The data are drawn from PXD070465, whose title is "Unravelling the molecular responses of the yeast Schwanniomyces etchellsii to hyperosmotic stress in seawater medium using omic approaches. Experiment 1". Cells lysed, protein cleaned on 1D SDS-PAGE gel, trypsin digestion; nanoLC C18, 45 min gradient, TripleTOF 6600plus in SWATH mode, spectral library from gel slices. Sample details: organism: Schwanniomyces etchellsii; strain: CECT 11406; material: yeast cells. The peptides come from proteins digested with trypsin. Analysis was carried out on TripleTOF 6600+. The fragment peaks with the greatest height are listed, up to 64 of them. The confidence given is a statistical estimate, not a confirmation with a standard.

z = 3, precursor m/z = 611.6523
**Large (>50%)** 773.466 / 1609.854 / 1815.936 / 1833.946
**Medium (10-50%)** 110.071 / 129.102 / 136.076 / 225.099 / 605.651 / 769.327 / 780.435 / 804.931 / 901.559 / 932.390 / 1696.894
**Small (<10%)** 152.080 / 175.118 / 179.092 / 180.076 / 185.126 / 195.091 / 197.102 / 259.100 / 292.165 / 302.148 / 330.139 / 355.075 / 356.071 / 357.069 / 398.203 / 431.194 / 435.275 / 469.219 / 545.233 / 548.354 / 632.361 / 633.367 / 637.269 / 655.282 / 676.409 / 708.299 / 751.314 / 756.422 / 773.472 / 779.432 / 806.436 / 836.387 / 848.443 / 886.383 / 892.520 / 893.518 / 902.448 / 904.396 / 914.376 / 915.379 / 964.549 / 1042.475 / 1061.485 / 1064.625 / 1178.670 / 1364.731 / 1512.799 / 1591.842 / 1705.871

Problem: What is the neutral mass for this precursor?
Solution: M = (m/z − 1.00728) × 3 = 1831.935 Da.

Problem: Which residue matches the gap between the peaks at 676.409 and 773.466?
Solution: It works out to 97.057, which fits proline (P) (residue mass 97.053).

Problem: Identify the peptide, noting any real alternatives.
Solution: HSPFGENYKPQLFIR
Chance of being right: 0.99

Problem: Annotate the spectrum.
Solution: 110.071: imm. H; 136.076: imm. Y; 175.118: y1; 197.102: a2; 225.099: b2; 292.165: YK internal; 302.148: PFG internal; 431.194: PFGE internal; 435.275: y3; 469.219: b4; 545.233: PFGEN internal; 548.354: y4; 605.651: parent-18^3; 637.269: b6-18; 655.282: b6; 676.409: y5; 708.299: PFGENY internal; 751.314: b7-18; 769.327: b7; 773.466: y6; 804.931: y13^2; 848.443: y14^2; 901.559: y7; 904.396: a8; 914.376: b8-18; 932.390: b8; 1042.475: b9-18; 1064.625: y8; 1178.670: y9; 1364.731: y11; 1591.842: y13-17

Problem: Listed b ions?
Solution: b2, b4, b6, b7 and b8.

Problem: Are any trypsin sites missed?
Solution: No, none.